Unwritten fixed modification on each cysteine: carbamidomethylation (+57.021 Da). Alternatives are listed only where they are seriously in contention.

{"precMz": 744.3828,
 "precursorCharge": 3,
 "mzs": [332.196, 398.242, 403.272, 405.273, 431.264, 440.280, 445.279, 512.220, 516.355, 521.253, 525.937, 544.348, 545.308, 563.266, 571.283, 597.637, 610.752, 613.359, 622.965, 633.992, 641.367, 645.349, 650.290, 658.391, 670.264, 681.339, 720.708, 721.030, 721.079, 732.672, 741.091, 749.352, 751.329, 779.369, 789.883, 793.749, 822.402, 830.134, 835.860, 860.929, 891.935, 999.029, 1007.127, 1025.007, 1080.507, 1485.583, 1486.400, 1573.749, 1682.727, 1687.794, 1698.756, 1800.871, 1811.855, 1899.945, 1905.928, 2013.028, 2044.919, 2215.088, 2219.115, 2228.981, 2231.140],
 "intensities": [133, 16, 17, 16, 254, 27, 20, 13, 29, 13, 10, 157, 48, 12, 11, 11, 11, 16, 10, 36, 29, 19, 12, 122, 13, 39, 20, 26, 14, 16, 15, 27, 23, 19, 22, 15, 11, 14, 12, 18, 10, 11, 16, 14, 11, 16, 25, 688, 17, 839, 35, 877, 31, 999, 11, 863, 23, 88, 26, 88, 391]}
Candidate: AFIVLNPDYK[hydroxyisobutyryl]SHDQEQLK
Chance of being right: 40%
Other contenders: anything else (confidence 60%)
Peak identities:
- 645.349: y(5)
- 681.339: y(10)++
- 1573.749: y(12)
- 1687.794: y(13)
- 1800.871: y(14)
- 1899.945: y(15)
- 2013.028: y(16)
- 332.196: b(3)
- 431.264: b(4)
- 544.348: b(5)
- 658.391: b(6)
- 891.935: y(14)-H2O++
- 641.367: b(6)-NH3
- 403.272: a(4)
- 516.355: a(5)
- 2231.140: p

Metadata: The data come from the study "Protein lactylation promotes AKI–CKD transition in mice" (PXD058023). The sample derives from Mus musculus. Conditions of this sample: material: kidney. Enzyme used for proteolysis: trypsin. Instrument | timsTOF Pro. Peaks come from MaxQuant's processed lists, in which most multiply charged fragments are given as 1+.